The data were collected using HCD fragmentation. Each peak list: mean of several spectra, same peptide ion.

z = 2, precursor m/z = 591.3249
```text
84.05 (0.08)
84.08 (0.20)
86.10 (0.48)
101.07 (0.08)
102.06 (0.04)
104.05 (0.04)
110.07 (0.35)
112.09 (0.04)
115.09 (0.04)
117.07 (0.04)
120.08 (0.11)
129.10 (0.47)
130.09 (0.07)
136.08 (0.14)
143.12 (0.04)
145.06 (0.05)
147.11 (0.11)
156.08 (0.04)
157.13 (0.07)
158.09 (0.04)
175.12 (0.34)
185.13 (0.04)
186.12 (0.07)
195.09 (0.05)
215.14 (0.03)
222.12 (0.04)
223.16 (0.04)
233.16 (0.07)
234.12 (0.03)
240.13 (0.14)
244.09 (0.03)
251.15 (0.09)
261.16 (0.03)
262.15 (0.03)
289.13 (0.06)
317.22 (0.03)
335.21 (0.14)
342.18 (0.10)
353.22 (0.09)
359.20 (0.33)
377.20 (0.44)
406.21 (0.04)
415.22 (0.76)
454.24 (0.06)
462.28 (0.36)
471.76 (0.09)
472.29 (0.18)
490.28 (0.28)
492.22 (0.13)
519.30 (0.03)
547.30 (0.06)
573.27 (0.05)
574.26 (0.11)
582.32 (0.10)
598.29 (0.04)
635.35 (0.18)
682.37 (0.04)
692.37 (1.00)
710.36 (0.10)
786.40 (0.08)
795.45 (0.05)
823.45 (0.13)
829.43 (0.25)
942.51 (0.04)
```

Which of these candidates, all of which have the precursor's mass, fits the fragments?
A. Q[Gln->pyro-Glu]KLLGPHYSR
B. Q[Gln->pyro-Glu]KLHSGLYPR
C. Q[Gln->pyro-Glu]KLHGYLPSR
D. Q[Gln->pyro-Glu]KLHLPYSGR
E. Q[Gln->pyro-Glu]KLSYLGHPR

C, sequence Q[Gln->pyro-Glu]KLHGYLPSR. Matched b and y fragment ions: 8 for A, 9 for B, 16 for C, 9 for D and 7 for E.

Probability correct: 99%
Peak annotations: 692.37: y_6, 415.22: y_7 2+, 86.10: immonium L/I, 462.28: a_4, 110.07: immonium H, 175.12: y_1, 359.20: y_3, 490.28: b_4, 829.43: y_7, 84.08: immonium K-NH3, 472.29: y_4, 635.35: y_5, 335.21: b_3-H2O, 240.13: b_2, 136.08: immonium Y, 823.45: b_7, 342.18: y_3-NH3, 582.32: precursor-H2O 2+, 710.36: b_6, 251.15: internal-LH, 471.76: y_8 2+, 353.22: b_3, 84.05: a_1, 547.30: b_5, 195.09: internal-HG, 795.45: a_7, 942.51: y_8, 682.37: a_6, 158.09: y_1-NH3, 222.12: b_2-H2O, 112.09: immonium R-NH3, 406.21: y_7-H2O 2+, 223.16: internal-LH-CO, 519.30: a_5, 262.15: y_2